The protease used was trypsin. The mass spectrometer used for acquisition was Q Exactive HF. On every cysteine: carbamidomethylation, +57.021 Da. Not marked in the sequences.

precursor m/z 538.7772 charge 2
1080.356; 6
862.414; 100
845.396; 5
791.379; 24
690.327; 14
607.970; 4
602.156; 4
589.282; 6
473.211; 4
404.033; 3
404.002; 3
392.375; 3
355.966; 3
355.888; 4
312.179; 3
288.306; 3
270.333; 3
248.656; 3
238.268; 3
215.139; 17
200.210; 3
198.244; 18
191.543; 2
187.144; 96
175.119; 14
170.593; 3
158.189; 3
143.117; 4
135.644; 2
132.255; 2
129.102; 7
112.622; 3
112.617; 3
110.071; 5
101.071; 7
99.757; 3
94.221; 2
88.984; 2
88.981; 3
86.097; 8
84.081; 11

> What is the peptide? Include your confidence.
TIATTNYHR
Match probability: 0.99
Competing matches: none in contention

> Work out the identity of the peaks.
y1 = 175.12 | y2 = 312.18 | y4 = 589.28 | y5 = 690.33 | y6 = 791.38 | y7 = 862.41 | b2 = 215.14 | y7-NH3 = 845.40 | a2 = 187.14 | L/I immonium = 86.10 | H immonium = 110.07

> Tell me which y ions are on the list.
y1, y2, y4, y5, y6 and y7.

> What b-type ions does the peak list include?
b2.